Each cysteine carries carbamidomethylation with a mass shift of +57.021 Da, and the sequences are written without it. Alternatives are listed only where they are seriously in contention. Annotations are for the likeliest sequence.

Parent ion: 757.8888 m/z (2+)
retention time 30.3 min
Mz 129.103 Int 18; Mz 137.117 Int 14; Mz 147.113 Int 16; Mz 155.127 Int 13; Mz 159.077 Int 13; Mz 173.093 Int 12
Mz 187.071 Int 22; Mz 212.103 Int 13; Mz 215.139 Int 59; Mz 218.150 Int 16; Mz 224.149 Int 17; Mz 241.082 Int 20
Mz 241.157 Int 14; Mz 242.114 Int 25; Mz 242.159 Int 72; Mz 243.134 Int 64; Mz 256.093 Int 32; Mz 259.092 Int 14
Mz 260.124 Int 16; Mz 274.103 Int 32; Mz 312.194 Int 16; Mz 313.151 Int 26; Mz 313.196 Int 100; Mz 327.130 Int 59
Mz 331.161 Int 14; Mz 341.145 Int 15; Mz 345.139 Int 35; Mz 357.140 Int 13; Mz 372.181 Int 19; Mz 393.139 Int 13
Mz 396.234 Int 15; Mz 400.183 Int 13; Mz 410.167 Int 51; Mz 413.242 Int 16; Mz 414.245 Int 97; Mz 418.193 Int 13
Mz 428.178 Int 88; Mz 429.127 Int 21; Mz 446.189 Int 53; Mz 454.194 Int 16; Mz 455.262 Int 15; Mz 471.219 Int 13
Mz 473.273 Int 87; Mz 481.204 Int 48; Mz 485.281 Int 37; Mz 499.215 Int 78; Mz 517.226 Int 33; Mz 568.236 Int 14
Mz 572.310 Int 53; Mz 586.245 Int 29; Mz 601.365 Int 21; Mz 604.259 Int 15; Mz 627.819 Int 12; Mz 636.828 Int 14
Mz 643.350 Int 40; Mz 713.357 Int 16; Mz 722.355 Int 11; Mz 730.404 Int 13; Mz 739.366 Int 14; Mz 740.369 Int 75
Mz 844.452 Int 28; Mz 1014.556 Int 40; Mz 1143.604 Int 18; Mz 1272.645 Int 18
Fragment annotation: y1+ +K (147.113); y2+ +A (218.150); y5+ +PGT (473.273); y6+ +K (601.365); y7+ +E (730.404); y8+ +N (844.452); y10+ +GL (1014.556); y11+ +E (1143.604); y11++ (572.310); y12+ +E (1272.645); y12++ (636.828); b2+ +IE (243.134); b3+ +E (372.181); y1-H2O+ (129.103); y5-H2O+ (455.262); y12-H2O++ (627.819); a2+ (215.139)
Ranking:
1) IEEEGLNEKPGTAK: 0.99
Formula: C64H107N17O25; Monoisotopic mass: 1513.7624 Da; Bond coverage: 9 of 13; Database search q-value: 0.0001; Protein: High mobility group nucleosome-binding domain-containing protein 5 (Hmgn5, Q9JL35); Taxon: Mus musculus; Residues the ladder does not order: I1-E2, G5-L6, P10-T12

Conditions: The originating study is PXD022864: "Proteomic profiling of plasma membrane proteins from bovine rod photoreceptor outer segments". Species listed for the study: Bos taurus and Mus musculus. Sample conditions: material: retina serial section; section number: 6. Enzyme: trypsin. Mass spectrometer Q Exactive HF, fragmentation HCD.